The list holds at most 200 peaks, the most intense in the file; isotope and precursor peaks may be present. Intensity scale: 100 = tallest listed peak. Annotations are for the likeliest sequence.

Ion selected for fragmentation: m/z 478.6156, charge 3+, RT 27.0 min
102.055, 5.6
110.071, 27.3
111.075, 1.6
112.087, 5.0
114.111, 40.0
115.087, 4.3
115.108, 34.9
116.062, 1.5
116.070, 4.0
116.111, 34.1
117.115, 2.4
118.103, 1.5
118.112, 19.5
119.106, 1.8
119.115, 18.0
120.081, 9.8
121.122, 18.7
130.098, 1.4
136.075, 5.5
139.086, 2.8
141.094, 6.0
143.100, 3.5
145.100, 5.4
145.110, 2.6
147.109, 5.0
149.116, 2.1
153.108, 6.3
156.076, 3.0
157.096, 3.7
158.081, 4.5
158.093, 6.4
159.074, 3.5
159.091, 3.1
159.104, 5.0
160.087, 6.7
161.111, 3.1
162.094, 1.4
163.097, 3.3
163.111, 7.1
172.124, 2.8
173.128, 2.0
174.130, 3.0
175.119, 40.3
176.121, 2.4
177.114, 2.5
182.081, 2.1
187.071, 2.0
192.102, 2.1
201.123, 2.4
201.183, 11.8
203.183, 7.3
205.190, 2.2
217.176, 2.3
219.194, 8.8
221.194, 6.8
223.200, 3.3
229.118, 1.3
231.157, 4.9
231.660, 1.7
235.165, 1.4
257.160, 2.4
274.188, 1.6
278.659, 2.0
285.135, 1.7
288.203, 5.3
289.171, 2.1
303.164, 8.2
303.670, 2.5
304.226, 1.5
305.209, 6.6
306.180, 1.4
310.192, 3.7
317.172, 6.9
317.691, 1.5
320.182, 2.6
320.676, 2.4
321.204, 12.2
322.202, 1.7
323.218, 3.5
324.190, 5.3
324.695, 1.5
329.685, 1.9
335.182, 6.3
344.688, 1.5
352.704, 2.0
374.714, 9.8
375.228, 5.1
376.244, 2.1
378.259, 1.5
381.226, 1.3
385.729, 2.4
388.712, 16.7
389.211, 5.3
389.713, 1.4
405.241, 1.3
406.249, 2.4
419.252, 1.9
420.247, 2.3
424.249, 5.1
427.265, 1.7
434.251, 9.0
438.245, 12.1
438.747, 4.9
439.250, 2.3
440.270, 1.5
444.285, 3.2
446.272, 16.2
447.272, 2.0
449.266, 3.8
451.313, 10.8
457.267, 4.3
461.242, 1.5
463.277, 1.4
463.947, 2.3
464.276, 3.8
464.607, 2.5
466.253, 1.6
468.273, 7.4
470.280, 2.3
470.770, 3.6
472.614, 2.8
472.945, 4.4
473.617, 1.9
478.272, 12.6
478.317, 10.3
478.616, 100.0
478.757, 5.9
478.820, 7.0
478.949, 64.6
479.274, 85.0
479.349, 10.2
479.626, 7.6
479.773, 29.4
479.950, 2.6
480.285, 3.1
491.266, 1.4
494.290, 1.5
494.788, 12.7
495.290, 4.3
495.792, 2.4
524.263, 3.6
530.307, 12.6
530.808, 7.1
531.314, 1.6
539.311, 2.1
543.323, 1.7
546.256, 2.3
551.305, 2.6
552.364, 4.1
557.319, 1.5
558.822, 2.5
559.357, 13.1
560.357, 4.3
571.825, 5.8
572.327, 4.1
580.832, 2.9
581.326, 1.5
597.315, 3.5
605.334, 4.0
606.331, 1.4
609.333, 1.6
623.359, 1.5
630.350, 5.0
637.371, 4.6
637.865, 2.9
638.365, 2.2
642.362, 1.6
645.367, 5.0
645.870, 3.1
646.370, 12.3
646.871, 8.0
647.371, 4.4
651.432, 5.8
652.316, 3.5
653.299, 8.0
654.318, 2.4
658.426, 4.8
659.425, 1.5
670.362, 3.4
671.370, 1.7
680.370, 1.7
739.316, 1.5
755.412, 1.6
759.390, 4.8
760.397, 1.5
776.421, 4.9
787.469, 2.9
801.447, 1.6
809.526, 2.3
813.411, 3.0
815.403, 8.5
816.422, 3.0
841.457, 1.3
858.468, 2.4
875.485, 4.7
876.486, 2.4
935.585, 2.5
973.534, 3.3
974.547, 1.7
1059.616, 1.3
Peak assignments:
175.119 → y1
274.188 → y2
375.228 → y3
446.272 → y4
559.357 → y5
658.426 → y6
787.469 → y7
973.534 → y9
231.157 → b1++
324.190 → b3++
776.421 → b4
388.712 → b4++
875.485 → b5
438.245 → b5++
494.788 → b6++
1059.616 → b7
530.307 → b7++
580.832 → b8++
158.093 → y1-NH3
257.160 → y2-NH3
321.204 → y6-NH3++
385.729 → y7-NH3++
630.350 → b3-NH3
759.390 → b4-NH3
858.468 → b5-NH3
571.825 → b8-H2O++
472.614 → precursor-H2O+++
472.945 → precursor-NH3+++
478.616 → precursor+++
102.055 → imm E
112.087 → imm R-NH3
114.111 → tag reporter
115.108 → tag reporter
116.111 → tag reporter
117.115 → tag reporter
118.103 → tag reporter
118.112 → tag reporter
119.106 → tag reporter
119.115 → tag reporter
121.122 → tag reporter
176.121 → y1 13C
231.660 → b1++ 13C
324.695 → b3++ 13C
389.211 → b4++ 13C
389.713 → b4++ 13C2
438.747 → b5++ 13C
439.250 → b5++ 13C2
447.272 → y4 13C
478.949 → precursor+++ 13C
495.290 → b6++ 13C
495.792 → b6++ 13C2
530.808 → b7++ 13C
531.314 → b7++ 13C2
560.357 → y5 13C
572.327 → b8-H2O++ 13C
659.425 → y6 13C
760.397 → b4-NH3 13C
876.486 → b5 13C
Peptide matches:
  (+304.21)-RGEEVLATVR, very strong
Formula: C54[13C]7H108N19[15N]O19
Error: -3.8 ppm
Bonds covered: 8 of 9
Measured neutral mass: 1432.825 Da

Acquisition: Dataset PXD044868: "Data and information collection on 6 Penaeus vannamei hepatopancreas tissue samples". Source organism: Penaeus vannamei. Experimental condition: material: hepatopancreas; treatment: white spot syndrome virus infection; time: 12 h post infection. Digested with trypsin. Instrument of acquisition: Q Exactive HF.